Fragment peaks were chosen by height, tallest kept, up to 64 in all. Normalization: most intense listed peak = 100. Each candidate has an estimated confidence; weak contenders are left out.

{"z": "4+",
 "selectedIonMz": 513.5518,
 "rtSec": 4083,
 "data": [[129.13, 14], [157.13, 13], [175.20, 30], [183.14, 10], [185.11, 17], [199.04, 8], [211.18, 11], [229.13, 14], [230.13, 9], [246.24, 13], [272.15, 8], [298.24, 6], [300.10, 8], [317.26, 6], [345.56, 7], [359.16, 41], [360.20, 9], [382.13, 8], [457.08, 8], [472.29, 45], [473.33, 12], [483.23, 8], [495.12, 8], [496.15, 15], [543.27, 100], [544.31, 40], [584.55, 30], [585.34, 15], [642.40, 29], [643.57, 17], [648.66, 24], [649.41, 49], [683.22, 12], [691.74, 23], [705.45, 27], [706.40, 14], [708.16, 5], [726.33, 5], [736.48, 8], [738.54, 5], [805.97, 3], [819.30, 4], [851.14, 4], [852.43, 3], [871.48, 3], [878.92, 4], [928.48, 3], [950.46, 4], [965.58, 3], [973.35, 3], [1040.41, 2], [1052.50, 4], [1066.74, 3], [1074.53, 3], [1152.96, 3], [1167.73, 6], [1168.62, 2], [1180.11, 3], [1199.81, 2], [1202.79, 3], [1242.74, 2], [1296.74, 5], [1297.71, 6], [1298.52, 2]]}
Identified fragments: {"543.27": "y(5)", "472.29": "y(4)", "359.16": "y(3)", "544.31": "y(5) iso1", "584.55": "b(11)^2", "175.20": "y(1)", "642.40": "y(6)", "705.45": "b(13)^2", "648.66": "b(12)^2", "229.13": "y(2)-NH3", "246.24": "y(2)", "157.13": "y(1)-H2O", "473.33": "y(4) iso1", "360.20": "y(3) iso1", "736.48": "b(7)", "483.23": "b(9)^2", "272.15": "y(5)^2", "1167.73": "b(11)", "1297.71": "y(12)-H2O", "738.54": "y(7)-NH3", "708.16": "y(13)^2", "1296.74": "b(12)", "1052.50": "b(10)", "965.58": "b(9)", "1298.52": "y(12)-H2O iso1", "1168.62": "b(11) iso1"}
Peptide call: KGKLPIVNDSDELVAIIAR
Match probability: 0.99
Mods: none; Molecular formula: C91H159N25O28; Calculated mass: 2050.1786 Da; Precursor mass error: -0.3 ppm; Share of listed intensity explained: 60%; Bonds covered: 12 of 18; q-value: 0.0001; Measured neutral mass: 2050.178 Da

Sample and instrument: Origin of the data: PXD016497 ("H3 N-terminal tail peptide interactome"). Organism(s): Xenopus laevis. The proteins had been digested by trypsin. The measurements used Orbitrap Fusion as the mass spectrometer and HCD for fragmentation. Expect fragment mass errors of up to 0.5 m/z.